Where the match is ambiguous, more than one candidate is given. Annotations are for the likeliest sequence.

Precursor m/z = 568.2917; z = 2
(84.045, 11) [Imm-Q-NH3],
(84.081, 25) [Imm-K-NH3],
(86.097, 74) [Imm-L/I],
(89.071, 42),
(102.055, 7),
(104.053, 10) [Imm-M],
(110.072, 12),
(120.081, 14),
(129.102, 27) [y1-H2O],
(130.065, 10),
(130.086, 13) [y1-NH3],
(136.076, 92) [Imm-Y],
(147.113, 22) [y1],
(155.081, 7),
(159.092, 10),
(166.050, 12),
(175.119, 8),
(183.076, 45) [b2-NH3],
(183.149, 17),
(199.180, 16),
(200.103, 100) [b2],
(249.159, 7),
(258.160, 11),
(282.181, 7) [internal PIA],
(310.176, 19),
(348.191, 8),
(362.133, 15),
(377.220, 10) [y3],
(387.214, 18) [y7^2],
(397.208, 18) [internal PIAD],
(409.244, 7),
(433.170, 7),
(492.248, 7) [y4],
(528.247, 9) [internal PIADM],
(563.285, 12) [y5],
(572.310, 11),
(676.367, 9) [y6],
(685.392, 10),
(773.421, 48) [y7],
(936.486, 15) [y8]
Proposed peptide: AQYPIADMVK
Confidence: highly likely
Next best: n/a
PTMs: none
Error: -4.8 ppm
Explained intensity: 70%
Cleavages seen: 7 of 9
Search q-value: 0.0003
Stretches of unproven order: A1-Q2, M8-V9

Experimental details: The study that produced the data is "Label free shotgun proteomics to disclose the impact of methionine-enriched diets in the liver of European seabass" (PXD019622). The sample comes from Dicentrarchus labrax. Sample details: material: liver; time: 85 days of feeding. The protease used was trypsin. The measurements were made on Q Exactive.